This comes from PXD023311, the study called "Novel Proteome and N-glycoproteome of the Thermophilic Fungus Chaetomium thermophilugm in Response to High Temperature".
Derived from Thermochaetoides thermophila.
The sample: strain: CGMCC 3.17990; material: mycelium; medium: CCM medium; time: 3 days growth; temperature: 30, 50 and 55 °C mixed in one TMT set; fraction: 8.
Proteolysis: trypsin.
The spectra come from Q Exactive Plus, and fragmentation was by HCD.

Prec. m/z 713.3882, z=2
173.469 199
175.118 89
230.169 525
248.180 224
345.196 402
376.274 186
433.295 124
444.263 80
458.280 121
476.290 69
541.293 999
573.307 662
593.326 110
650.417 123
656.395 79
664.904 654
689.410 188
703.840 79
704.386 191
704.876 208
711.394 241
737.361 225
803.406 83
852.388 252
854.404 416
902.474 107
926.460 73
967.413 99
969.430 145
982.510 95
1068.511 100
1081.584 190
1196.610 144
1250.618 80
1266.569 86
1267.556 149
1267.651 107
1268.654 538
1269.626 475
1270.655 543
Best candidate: (+229.16)-DVGVDNAGAK(+229.16) and a sodium ion in place of a proton (+21.982 Da), position not fixed by the fragments 40%; else none of these 60%
Peak labels: 230.169 [cleaved tag]; 345.196 [b1]; 376.274 [y1]; 444.263 [b2]; 541.293 [y9²⁺]; 689.410 [y5]; 704.386 [precursor-H2O²⁺]; 704.876 [precursor-NH3²⁺]; 737.361 [b5]; 982.510 [y8]; 1081.584 [y9]